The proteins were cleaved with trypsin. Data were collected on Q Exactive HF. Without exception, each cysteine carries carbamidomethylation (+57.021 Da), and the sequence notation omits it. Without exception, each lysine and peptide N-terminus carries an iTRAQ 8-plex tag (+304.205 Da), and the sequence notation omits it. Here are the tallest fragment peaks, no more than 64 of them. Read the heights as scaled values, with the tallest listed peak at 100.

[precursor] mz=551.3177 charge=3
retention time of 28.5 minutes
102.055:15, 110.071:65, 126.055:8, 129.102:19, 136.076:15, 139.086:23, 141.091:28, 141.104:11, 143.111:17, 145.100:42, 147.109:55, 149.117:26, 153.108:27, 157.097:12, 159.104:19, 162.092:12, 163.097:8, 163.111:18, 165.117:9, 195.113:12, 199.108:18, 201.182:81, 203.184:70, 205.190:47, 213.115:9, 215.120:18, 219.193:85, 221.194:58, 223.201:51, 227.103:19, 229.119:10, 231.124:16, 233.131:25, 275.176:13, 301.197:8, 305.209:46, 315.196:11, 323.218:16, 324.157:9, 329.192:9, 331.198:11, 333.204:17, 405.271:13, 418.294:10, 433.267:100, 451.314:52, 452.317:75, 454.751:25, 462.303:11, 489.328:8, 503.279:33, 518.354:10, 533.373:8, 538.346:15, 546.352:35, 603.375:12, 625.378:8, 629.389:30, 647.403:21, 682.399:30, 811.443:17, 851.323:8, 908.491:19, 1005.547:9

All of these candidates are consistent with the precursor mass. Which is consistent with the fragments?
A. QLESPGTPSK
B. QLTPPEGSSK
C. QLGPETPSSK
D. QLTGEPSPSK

Chosen: B (QLTPPEGSSK).

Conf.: 99%
Peak annotations: 433.267 (b1+), 451.314 (y1+), 305.209 (cleaved tag), 546.352 (b2+), 503.279 (y7++), 629.389 (b3-H2O+), 682.399 (y4+), 454.751 (y6++), 647.403 (b3+), 908.491 (y6+), 811.443 (y5+), 538.346 (y2+), 102.055 (E immonium), 405.271 (a1+), 518.354 (a2+), 1005.547 (y7+), 625.378 (y3+)